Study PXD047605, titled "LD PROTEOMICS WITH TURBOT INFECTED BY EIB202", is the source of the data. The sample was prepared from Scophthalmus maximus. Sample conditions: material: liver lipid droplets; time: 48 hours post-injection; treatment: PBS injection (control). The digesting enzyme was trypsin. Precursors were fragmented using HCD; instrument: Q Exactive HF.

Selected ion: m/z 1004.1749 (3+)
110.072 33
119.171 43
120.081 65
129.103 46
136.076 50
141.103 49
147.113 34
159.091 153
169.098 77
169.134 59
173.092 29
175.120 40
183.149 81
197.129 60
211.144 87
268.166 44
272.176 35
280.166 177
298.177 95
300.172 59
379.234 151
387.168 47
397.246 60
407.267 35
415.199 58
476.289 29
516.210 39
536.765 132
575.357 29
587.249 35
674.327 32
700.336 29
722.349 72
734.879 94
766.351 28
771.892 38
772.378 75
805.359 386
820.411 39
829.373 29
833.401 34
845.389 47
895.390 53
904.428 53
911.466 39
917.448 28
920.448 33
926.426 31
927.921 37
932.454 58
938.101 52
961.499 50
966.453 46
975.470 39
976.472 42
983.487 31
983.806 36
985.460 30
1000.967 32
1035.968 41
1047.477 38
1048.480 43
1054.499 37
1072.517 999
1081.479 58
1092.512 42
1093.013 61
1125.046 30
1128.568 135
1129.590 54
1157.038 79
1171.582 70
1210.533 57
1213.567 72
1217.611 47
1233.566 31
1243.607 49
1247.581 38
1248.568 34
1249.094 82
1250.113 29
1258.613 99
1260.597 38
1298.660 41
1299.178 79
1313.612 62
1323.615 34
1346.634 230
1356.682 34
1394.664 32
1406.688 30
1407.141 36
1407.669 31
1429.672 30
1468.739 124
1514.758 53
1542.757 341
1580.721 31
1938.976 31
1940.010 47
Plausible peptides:
1) IWDPATDRYEVPVPLSVPAVPETDESK [firm, 99%]
Formula: C136H208N32O45
Theoretical neutral mass: 3009.4971 Da
Error: +1.9 ppm
Bond coverage: 15 of 26
Order not shown by the fragments: I1-W2, A5-E10, P21-S26
Labelled peaks:
- y1, 147.113
- y7, 805.359
- y8, 904.428
- y9, 975.470
- y10, 1072.517
- y10++, 536.765
- y11, 1171.582
- y12, 1258.613
- y14, 1468.739
- y14++, 734.879
- y23++, 1250.113
- y24++, 1298.660
- b2, 300.172
- b3, 415.199
- b10, 1247.581
- b11, 1346.634
- b12++, 722.349
- b13, 1542.757
- b13++, 771.892
- b14++, 820.411
- b17, 1938.976
- y1-H2O, 129.103
- y3-H2O++, 173.092
- y10-H2O, 1054.499
- b16-H2O++, 911.466
- b17-NH3++, 961.499
- a2, 272.176
- a13, 1514.758
- internal PA-CO, 141.103
- internal PA, 169.098
- internal VP-CO, 169.134
- internal PL-CO, 183.149
- internal VP, 197.129
- internal PL, 211.144
- internal VPA, 268.166
- internal PLS-H2O, 280.166
- internal PLS, 298.177
- internal VPLS, 397.246
- internal PVPL, 407.267
- immonium Y, 136.076
- immonium W, 159.091
- y9 M+1, 976.472
Likely co-fragmented peptide: AEWEALELTDHHWALESVEEDLM[Oxidation]SR, charge 3, m/z 1004.79; its peaks: y1 175.120, b3 387.168, b4 516.210, b5 587.249, b7 829.373, y9 1081.479, y10 1210.533, y11 1323.615, y13 1580.721